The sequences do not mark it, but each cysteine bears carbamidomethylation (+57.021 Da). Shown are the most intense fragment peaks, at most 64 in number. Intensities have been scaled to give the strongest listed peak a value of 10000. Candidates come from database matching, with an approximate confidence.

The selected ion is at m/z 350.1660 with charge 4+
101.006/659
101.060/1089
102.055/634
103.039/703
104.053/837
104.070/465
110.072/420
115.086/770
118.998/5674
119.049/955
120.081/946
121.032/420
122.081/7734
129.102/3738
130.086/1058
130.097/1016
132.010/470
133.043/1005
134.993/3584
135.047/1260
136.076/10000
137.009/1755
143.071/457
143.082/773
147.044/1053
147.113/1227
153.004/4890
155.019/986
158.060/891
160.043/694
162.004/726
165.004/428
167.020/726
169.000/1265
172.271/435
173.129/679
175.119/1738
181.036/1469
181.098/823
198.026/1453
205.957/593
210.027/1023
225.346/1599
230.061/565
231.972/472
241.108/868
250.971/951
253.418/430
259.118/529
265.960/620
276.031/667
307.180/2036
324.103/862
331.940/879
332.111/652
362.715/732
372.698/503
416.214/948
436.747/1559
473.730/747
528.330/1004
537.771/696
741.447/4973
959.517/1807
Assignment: YCDSMGRPQRK (confidence 0.99)
Backbone bonds with an ion: 6 of 10
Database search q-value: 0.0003
Measured neutral mass: 1396.635 Da
Identified fragments:
- 104.053: M immonium
- 129.102: y_1-H2O
- 130.086: y_1-NH3
- 133.043: C(cam) immonium
- 136.076: Y immonium
- 147.113: y_1
- 324.103: b_2
- 362.715: y_6-NH3^2
- 436.747: y_7^2
- 528.330: y_4
- 537.771: y_9^2
- 741.447: y_6
- 959.517: y_8

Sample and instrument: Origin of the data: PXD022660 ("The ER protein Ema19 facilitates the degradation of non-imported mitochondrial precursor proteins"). The study covers Chlamydomonas reinhardtii and Saccharomyces cerevisiae. Experimental condition: material: cell lysate; medium: full medium with 2% glucose; extract: GFP-Trap co-immunoprecipitation, on-bead tryptic digest. enzyme=trypsin. Acquired on Q Exactive HF. Peaks come from MaxQuant's processed lists, in which most multiply charged fragments are given as 1+.